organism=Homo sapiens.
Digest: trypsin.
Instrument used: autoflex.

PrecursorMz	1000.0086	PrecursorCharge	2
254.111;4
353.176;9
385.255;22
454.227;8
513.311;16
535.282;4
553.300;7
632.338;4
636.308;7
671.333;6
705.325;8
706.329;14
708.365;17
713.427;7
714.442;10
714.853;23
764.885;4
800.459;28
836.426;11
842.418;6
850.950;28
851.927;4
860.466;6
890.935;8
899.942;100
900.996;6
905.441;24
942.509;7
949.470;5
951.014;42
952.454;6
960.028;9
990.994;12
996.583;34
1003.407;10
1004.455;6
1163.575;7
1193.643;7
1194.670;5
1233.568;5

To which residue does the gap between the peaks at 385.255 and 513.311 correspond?
gap=128.056; residue=glutamine (Q); residue mass=128.059

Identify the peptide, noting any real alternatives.
TVPSSVHQS(ph)PVSSLQPIR (confident)

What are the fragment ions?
{"385.26": "y(3)", "513.31": "y(4)", "713.43": "y(6)", "800.46": "y(7)", "996.58": "y(9)", "1163.58": "y(10)", "714.85": "y(12)++", "899.94": "y(16)++", "949.47": "y(17)++", "708.37": "b(7)", "836.43": "b(8)", "1003.41": "b(9)", "1193.64": "y(11)-H3PO4", "706.33": "y(12)-NH3++", "842.42": "y(15)-H2O++", "850.95": "y(16)-H3PO4++", "890.94": "y(16)-H2O++", "454.23": "b(5)-H2O", "553.30": "b(6)-H2O", "905.44": "b(9)-H3PO4", "951.01": "precursor-H3PO4++", "990.99": "precursor-H2O++", "636.31": "int PSSVHQ"}